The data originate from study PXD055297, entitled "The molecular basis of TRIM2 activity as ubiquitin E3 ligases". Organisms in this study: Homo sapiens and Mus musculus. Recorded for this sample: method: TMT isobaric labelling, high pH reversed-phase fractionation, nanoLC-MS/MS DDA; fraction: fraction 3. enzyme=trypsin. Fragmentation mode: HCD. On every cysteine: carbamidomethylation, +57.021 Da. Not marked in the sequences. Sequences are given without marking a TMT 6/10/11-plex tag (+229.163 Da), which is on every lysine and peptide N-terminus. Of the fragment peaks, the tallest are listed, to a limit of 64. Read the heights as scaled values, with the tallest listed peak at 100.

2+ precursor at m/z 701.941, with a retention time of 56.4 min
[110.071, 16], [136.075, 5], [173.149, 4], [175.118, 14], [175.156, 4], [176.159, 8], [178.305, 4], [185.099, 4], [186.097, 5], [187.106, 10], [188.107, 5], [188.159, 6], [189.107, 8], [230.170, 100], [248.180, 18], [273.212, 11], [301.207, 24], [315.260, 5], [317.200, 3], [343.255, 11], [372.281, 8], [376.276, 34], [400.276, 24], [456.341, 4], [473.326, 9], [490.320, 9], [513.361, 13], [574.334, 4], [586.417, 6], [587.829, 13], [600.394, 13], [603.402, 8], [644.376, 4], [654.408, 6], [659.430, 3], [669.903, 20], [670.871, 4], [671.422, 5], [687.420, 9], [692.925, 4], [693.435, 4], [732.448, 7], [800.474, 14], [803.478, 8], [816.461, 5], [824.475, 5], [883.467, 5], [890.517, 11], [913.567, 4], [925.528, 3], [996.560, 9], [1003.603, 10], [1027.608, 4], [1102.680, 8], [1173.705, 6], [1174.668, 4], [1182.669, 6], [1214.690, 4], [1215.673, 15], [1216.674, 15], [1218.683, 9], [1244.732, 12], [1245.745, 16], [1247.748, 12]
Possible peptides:
- AVLSAELNK: 0.90
Formula: C57[13C]8H113N13[15N]2O18
Calculated monoisotopic mass: 1401.8597 Da
Matched intensity: 48%
Backbone bonds with an ion: 8 of 8
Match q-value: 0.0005
Protein match: Reticulon-4 (Rtn4, Q99P72)
Organism: Mus musculus
Observed mass: 1401.867 Da
Annotation: y1 at 376.276, y2 at 490.320, y3 at 603.402, y4 at 732.448, y5 at 803.478, y6 at 890.517, y7 at 1003.603, y8 at 1102.680, b1 at 301.207, b2 at 400.276, b3 at 513.361, b4 at 600.394, b5 at 671.422, b6 at 800.474, b7 at 913.567, b8 at 1027.608, a1 at 273.212, a2 at 372.281, prec-H2O++ at 692.925, intact tag at 230.170